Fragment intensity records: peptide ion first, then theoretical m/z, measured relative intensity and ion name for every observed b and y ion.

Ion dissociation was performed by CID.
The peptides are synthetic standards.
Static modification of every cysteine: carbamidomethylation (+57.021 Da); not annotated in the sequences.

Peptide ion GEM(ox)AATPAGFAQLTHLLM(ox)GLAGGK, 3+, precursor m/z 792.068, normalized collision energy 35
(261.156 3) (y3), (325.171 3) (y7²⁺), (332.193 3) (y4), (334.107 72) (b3), (405.144 47) (b4), (438.255 2) (y9²⁺),
(445.277 3) (y5), (476.181 103) (b5), (502.298 6) (y6), (506.784 16) (y10²⁺), (557.308 5) (y11²⁺), (577.229 113) (b6),
(649.334 11) (y7), (674.281 8) (b7), (677.879 7) (y13²⁺), (713.398 21) (y14²⁺), (745.319 9) (b8), (750.351 11) (b15²⁺),
(762.418 22) (y8), (786.932 1) (y15²⁺), (802.340 2) (b9), (815.443 40) (y16²⁺), (850.961 9) (y17²⁺), (863.435 3) (b17²⁺),
(875.502 4) (y9), (899.488 948) (y18²⁺), (936.953 7) (b18²⁺), (950.011 999) (y19²⁺), (965.464 4) (b19²⁺), (985.530 559) (y20²⁺),
(1012.561 171) (y10), (1020.445 7) (b11), (1021.049 517) (y21²⁺), (1022.006 201) (b20²⁺), (1057.524 12) (b21²⁺), (1086.035 21) (b22²⁺),
(1094.566 80) (y22²⁺), (1113.609 8) (y11), (1114.546 10) (b23²⁺), (1148.504 2) (b12), (1159.088 4) (y23²⁺), (1226.693 1) (y12),
(1261.588 1) (b13), (1425.788 1) (y14)

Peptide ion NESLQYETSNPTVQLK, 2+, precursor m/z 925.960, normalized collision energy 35
(260.197 7) (y2), (331.125 22) (b3), (388.255 245) (y3), (444.209 29) (b4), (487.324 53) (y4), (494.277 2) (y9²⁺),
(572.267 132) (b5), (588.372 39) (y5), (685.424 999) (y6), (704.359 29) (y12²⁺), (735.331 155) (b6), (760.901 35) (y13²⁺),
(799.467 456) (y7), (804.417 69) (y14²⁺), (864.373 181) (b7), (868.939 33) (y15²⁺), (886.499 401) (y8), (965.421 127) (b8),
(987.547 512) (y9), (1052.453 144) (b9), (1116.589 546) (y10), (1166.496 369) (b10), (1263.549 19) (b11), (1279.653 797) (y11),
(1364.596 41) (b12), (1407.711 350) (y12), (1463.665 381) (b13), (1520.796 82) (y13), (1591.724 159) (b14), (1607.828 62) (y14),
(1704.807 160) (b15)

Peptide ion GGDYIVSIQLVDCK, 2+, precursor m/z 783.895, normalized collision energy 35
(230.077 6) (b3), (307.143 181) (y2), (393.140 65) (b4), (422.170 595) (y3), (438.236 1) (y7²⁺), (481.752 2) (y8²⁺),
(506.225 246) (b5), (521.239 273) (y4), (531.287 8) (y9²⁺), (605.293 427) (b6), (634.323 264) (y5), (669.360 33) (y11²⁺),
(692.325 115) (b7), (726.874 19) (y12²⁺), (755.385 45) (y13²⁺), (762.381 434) (y6), (805.409 107) (b8), (875.466 204) (y7),
(933.468 136) (b9), (962.498 999) (y8), (1046.552 237) (b10), (1061.566 798) (y9), (1145.620 743) (b11), (1174.650 143) (y10),
(1260.647 122) (b12), (1337.713 4) (y11), (1420.678 47) (b13)

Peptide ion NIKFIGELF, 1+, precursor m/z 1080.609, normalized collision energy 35
(356.229 19) (b3), (503.298 194) (b4), (578.318 9) (y5), (616.382 248) (b5), (673.403 87) (b6), (725.387 103) (y6),
(802.446 265) (b7), (853.482 242) (y7), (915.530 999) (b8), (966.566 41) (y8)

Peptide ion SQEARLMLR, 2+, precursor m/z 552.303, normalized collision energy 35
(175.119 166) (y1), (216.098 105) (b2), (286.643 9) (b5²⁺), (288.203 65) (y2), (343.185 11) (b6²⁺), (345.140 70) (b3),
(380.237 999) (y6²⁺), (408.705 11) (b7²⁺), (416.178 22) (b4), (419.243 125) (y3), (444.758 67) (y7²⁺), (465.247 19) (b8²⁺),
(508.787 78) (y8²⁺), (532.328 278) (y4), (572.279 96) (b5), (685.363 86) (b6), (688.429 13) (y5), (759.466 17) (y6),
(816.403 215) (b7), (888.508 18) (y7), (929.487 482) (b8)

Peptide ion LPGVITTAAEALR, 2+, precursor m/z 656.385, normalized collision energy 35
(211.144 20) (b2), (268.166 42) (b3), (288.203 13) (y2), (359.240 73) (y3), (367.234 304) (b4), (473.272 4) (y9²⁺),
(480.318 160) (b5), (488.283 75) (y4), (551.317 19) (y11²⁺), (559.320 174) (y5), (581.366 53) (b6), (599.843 828) (y12²⁺),
(630.357 190) (y6), (682.413 14) (b7), (731.405 292) (y7), (753.451 32) (b8), (824.488 18) (b9), (832.452 820) (y8),
(945.536 999) (y9), (953.530 34) (b10), (1024.567 19) (b11), (1044.605 47) (y10), (1101.626 235) (y11), (1137.651 15) (b12),
(1198.679 20) (y12)

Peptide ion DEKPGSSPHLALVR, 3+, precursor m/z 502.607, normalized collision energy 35
(175.119 5) (y1), (187.090 1) (b3²⁺), (194.139 1) (y3²⁺), (245.077 10) (b2), (264.127 1) (b5²⁺), (274.187 5) (y2),
(286.200 1) (y5²⁺), (351.159 1) (b7²⁺), (354.729 33) (y6²⁺), (373.172 8) (b3), (387.271 18) (y3), (399.685 1) (b8²⁺),
(403.256 29) (y7²⁺), (446.772 9) (y8²⁺), (458.309 305) (y4), (468.215 73) (b9²⁺), (470.225 5) (b4), (490.288 66) (y9²⁺),
(518.799 28) (y10²⁺), (524.757 31) (b10²⁺), (527.246 2) (b5), (560.275 14) (b11²⁺), (567.325 999) (y11²⁺), (571.393 66) (y5),
(614.278 9) (b6), (616.817 8) (b12²⁺), (631.372 75) (y12²⁺), (666.351 9) (b13²⁺), (695.894 1) (y13²⁺), (701.310 9) (b7),
(708.452 12) (y6), (798.363 5) (b8), (805.504 21) (y7), (892.536 3) (y8), (935.422 4) (b9), (979.568 2) (y9),
(1036.590 2) (y10), (1048.506 1) (b10), (1133.643 1) (y11)

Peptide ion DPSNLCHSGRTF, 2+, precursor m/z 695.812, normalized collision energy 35
(213.087 1) (b2), (267.134 1) (y2), (300.119 3) (b3), (352.677 2) (y6²⁺), (414.162 10) (b4), (423.235 6) (y3),
(432.693 3) (y7²⁺), (456.187 1) (b8²⁺), (480.257 28) (y4), (489.235 7) (y8²⁺), (527.246 19) (b5), (546.256 46) (y9²⁺),
(562.749 23) (b10²⁺), (567.289 46) (y5), (589.772 57) (y10²⁺), (613.273 21) (b11²⁺), (638.299 999) (y11²⁺), (687.277 67) (b6),
(704.347 47) (y6), (824.336 20) (b7), (864.378 74) (y7), (911.368 13) (b8), (968.389 3) (b9), (977.462 23) (y8),
(1091.505 16) (y9), (1124.490 1) (b10), (1178.537 7) (y10), (1225.538 1) (b11), (1275.590 1) (y11)

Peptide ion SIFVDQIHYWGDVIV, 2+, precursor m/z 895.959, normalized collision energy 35
(330.239 11) (y3), (348.192 8) (b3), (445.266 5) (y4), (447.260 12) (b4), (494.748 1) (y8²⁺), (502.287 19) (y5),
(551.290 2) (y9²⁺), (552.280 3) (b9²⁺), (562.287 9) (b5), (615.319 2) (y10²⁺), (645.319 11) (b10²⁺), (688.366 29) (y6),
(690.346 17) (b6), (722.367 75) (y12²⁺), (731.344 294) (b12²⁺), (780.878 999) (b13²⁺), (795.901 46) (y13²⁺), (803.430 35) (b7),
(837.420 664) (b14²⁺), (851.430 21) (y7), (852.443 31) (y14²⁺), (940.489 19) (b8), (988.489 60) (y8), (1101.573 14) (y9),
(1103.552 28) (b9), (1229.631 11) (y10), (1289.631 110) (b10), (1344.658 27) (y11), (1346.653 22) (b11), (1443.727 24) (y12),
(1461.680 35) (b12), (1560.748 160) (b13), (1590.795 3) (y13)